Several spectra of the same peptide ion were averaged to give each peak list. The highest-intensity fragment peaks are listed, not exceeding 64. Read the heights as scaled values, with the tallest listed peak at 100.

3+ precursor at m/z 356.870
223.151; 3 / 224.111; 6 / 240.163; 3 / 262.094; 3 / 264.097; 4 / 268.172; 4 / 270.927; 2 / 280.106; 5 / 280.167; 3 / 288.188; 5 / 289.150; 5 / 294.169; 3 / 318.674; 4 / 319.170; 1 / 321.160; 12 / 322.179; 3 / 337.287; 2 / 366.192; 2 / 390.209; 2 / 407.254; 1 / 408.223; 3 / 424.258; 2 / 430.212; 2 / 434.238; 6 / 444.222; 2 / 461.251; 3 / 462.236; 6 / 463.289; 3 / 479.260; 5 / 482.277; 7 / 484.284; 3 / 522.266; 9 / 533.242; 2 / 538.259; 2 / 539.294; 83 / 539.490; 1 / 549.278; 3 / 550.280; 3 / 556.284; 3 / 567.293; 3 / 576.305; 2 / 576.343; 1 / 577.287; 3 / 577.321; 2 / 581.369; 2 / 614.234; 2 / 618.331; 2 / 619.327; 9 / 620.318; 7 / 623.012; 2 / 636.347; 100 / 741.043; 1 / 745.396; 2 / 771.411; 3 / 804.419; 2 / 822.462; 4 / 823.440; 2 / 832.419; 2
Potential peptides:
  FVSVPGGHLR 98%
Chemical formula: C49H77N15O12
Calculated monoisotopic mass: 1067.5876 Da
Matched intensity: 64%
Bonds covered: 6 of 9
Stretches of unproven order: S3-V4, G7-H8, L9-R10
Fragment matches:
223.151; 3 none / 224.111; 6 none / 240.163; 3 none / 262.094; 3 none / 264.097; 4 none / 268.172; 4 none / 270.927; 2 none / 280.106; 5 none / 280.167; 3 none / 288.188; 5 y2 / 289.150; 5 none / 294.169; 3 none / 318.674; 4 y6 2+ / 319.170; 1 y6 2+ isotope / 321.160; 12 none / 322.179; 3 none / 337.287; 2 none / 366.192; 2 none / 390.209; 2 none / 407.254; 1 none / 408.223; 3 y3-NH3 / 424.258; 2 none / 430.212; 2 none / 434.238; 6 none / 444.222; 2 none / 461.251; 3 y9 2+ / 462.236; 6 int. PGGHL / 463.289; 3 none / 479.260; 5 none / 482.277; 7 y4 / 484.284; 3 none / 522.266; 9 y5-NH3 / 533.242; 2 none / 538.259; 2 none / 539.294; 83 y5 / 539.490; 1 none / 549.278; 3 none / 550.280; 3 none / 556.284; 3 none / 567.293; 3 none / 576.305; 2 none / 576.343; 1 none / 577.287; 3 none / 577.321; 2 none / 581.369; 2 none / 614.234; 2 none / 618.331; 2 none / 619.327; 9 y6-NH3 / 620.318; 7 none / 623.012; 2 none / 636.347; 100 y6 / 741.043; 1 none / 745.396; 2 none / 771.411; 3 none / 804.419; 2 y8-H2O / 822.462; 4 y8 / 823.440; 2 none / 832.419; 2 none

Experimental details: Material from Zea mays was analysed. Ions fragmented via CID.